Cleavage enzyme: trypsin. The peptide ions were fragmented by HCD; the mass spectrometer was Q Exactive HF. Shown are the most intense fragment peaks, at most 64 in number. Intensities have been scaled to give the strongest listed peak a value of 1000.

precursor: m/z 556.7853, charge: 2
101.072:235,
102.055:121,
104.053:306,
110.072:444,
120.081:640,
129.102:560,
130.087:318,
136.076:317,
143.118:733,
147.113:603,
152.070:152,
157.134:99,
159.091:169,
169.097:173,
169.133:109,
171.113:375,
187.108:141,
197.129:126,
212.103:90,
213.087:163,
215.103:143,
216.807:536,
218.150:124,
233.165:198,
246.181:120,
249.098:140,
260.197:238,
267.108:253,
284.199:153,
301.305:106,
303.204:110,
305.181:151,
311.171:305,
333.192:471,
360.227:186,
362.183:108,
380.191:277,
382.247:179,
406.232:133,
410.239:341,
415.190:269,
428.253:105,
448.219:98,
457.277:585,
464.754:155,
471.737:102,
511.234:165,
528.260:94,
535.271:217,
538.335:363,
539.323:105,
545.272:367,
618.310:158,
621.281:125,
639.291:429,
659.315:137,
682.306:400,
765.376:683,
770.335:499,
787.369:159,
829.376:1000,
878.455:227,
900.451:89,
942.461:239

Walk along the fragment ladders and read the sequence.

For precursor m/z 556.7853 and charge 2+: neutral mass 1111.556 Da.

y series, C-terminal end first, starting from the mass of water plus a proton (19.018):
y1 147.113: +128.095 = K
y2 218.150: +71.037 = A
y3 305.181: +87.031 = S
y4 406.232: +101.051 = T
y5 535.271: +129.039 = E
y6 682.306: +147.035 = M(+15.99)
y7 829.376: +147.070 = F
y8 942.461: +113.085 = L/I
Mass difference, last y ion to MH+: 170.10 = possibly A + V, or G + L/I (order not shown)

b-ion series, N-terminus onward, starting at 1.007 (a proton):
b2 171.113: +170.106 = possibly A + V, or G + L/I (order not shown)
b3 284.199: +113.086 = L/I

Combined: [170.106 Da]LFM(+15.99)ETSAK. These steps give only the mass of each gap. L = Leu or Ile.

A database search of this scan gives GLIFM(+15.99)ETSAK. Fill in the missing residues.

- GL: calculated 170.106, observed 170.106
Its calculated mass is 1111.558 Da, and the precursor gives 1111.556.

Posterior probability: 99%
Fragment assignments: [(829.376, "y(7)"), (143.118, "a(2)"), (765.376, "y(7)-CH4SO"), (120.081, "immonium F"), (147.113, "y(1)"), (129.102, "y(1)-H2O"), (682.306, "y(6)"), (171.113, "b(2)"), (130.087, "y(1)-NH3"), (104.053, "immonium M"), (415.190, "y(7)++"), (942.461, "y(8)"), (535.271, "y(5)"), (618.310, "y(6)-CH4SO"), (284.199, "b(3)"), (305.181, "y(3)"), (406.232, "y(4)"), (218.150, "y(2)"), (102.055, "immonium E"), (471.737, "y(8)++")]